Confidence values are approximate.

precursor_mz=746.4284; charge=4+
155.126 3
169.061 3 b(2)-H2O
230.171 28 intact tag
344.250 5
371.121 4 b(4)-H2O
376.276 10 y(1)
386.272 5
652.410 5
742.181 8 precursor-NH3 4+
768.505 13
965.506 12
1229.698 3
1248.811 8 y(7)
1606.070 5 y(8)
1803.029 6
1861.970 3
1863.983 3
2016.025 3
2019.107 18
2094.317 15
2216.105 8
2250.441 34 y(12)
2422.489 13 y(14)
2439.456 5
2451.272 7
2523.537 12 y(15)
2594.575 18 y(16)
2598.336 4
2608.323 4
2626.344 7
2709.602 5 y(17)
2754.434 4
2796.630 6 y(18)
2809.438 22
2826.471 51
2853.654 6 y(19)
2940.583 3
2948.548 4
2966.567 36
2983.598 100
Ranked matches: {"EGSDATGDGTK[TMT6plex]EK[TMT6plex]PFK[TMT6plex]TGLK[TMT6plex]": 0.99}
Modifications: a TMT 6/10/11-plex tag on K11, a TMT 6/10/11-plex tag on K13, a TMT 6/10/11-plex tag on K16 and a TMT 6/10/11-plex tag on K20 | Mass error: +0.0 ppm | Explained intensity: 31% | Backbone bonds with an ion: 10 of 19 | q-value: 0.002 | From protein: Asparagine--tRNA ligase, cytoplasmic (NARS1, O43776) | Location: 12-31 | Taxon: Homo sapiens | Observed mass: 2981.684 Da | Order taken from the database: G7-D8, G9-E12, P14-L19

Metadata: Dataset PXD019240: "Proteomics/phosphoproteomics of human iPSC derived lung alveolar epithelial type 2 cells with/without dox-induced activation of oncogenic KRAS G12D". Organism: Homo sapiens. Conditions of this sample: strain: iPSC line with NKX2-1 GFP and SFTPC tdTomato reporters; material: iPSC-derived alveolar epithelial type 2 cells; genotype: doxycycline-inducible KRAS G12D in AAVS1; extract: whole proteome; tmt mix: doxycycline vs vehicle. Digested with trypsin. The instrument was Q Exactive HF-X. Charge deconvolution was applied to those fragments whose charge was readable.